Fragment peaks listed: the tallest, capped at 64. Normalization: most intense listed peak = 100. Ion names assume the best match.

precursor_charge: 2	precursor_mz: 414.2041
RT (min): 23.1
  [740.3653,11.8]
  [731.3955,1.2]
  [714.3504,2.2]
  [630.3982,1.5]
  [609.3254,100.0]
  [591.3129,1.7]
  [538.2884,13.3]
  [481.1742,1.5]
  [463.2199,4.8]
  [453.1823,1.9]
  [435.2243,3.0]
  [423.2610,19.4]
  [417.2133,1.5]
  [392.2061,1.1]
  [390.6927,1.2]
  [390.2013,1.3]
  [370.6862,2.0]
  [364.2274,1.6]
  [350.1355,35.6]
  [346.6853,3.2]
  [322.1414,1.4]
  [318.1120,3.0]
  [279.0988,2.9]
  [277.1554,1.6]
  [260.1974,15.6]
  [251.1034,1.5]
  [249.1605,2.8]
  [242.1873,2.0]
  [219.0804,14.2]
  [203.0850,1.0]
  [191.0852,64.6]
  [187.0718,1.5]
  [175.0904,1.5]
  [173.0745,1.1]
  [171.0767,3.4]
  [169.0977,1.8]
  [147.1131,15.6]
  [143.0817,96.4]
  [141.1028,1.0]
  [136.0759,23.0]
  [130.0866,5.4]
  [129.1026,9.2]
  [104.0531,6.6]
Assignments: {"147.1131": "y1", "260.1974": "y2", "423.2610": "y3", "538.2884": "y4", "609.3254": "y5", "740.3653": "y6", "370.6862": "y6++", "219.0804": "b2", "129.1026": "y1-H2O", "130.0866": "y1-NH3", "242.1873": "y2-H2O", "591.3129": "y5-H2O", "191.0852": "a2", "175.0904": "int. MA-CO", "187.0718": "int. AD", "203.0850": "int. MA", "249.1605": "int. YL-CO", "251.1034": "int. DY-CO", "277.1554": "int. YL", "279.0988": "int. DY", "318.1120": "int. MAD", "350.1355": "int. ADY", "463.2199": "int. ADYL", "481.1742": "int. MADY", "104.0531": "imm. M", "136.0759": "imm. Y"}
Call: SMADYLK
P(correct): 0.99
Mods: none | Monoisotopic mass: 826.3895 Da | Share of listed intensity explained: 74% | Protein's organism: Methanococcus maripaludis | Residues whose order the peaks leave open: none

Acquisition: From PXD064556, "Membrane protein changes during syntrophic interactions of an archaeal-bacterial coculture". Organisms in this study: Nitratidesulfovibrio vulgaris str. Hildenborough and Methanococcus maripaludis S2. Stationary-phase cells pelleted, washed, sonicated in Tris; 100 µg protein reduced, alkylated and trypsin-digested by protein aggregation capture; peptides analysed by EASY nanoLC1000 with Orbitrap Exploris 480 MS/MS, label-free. Sample conditions: treatment: monoculture; material: whole cells; medium: CCMA medium, anaerobic, 37 °C; time: stationary phase. Peptides were produced with trypsin as the protease. The instrument was Orbitrap Exploris 480, and the fragmentation method was HCD.